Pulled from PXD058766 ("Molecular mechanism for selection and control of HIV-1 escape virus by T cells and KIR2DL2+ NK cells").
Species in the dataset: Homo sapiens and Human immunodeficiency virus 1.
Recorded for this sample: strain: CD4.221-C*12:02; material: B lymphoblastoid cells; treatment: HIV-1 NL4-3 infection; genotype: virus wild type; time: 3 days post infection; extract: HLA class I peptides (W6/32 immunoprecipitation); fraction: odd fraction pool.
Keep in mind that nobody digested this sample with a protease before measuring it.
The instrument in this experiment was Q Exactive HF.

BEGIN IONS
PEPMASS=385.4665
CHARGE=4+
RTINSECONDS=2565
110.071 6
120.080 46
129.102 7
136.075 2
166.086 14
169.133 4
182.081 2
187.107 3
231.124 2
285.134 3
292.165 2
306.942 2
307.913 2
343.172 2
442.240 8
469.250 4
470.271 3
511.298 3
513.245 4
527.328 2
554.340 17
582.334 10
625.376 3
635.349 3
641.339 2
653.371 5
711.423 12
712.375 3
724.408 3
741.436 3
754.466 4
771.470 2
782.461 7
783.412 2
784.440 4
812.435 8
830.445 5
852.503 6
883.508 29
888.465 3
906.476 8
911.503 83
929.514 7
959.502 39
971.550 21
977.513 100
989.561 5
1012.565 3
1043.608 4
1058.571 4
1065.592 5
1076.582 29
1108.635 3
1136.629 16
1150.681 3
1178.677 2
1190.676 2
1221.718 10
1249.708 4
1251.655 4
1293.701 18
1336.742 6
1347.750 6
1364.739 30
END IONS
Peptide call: APRSGLAAKHFIDVG (0.99)
Formula: C69H111N21O19 | Error: +0.2 ppm | Matched intensity: 30% | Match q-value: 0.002 | Organism: Homo sapiens | Observed mass: 1537.837 Da
Ion assignments: b5 at 469.250; b6 +L at 582.334; b7 +A at 653.371; b8 +A at 724.408; b9 +K at 852.503; b10 +H at 989.561; b11 +F at 1136.629; b12 +I at 1249.708; b13 +D at 1364.739; b10-18 at 971.550; a6 at 554.340; a7 at 625.376; a11 at 1108.635; a12 at 1221.718; a13 at 1336.742; PRSGL internal at 511.298; HFID internal at 513.245; imm H at 110.071; imm F at 120.080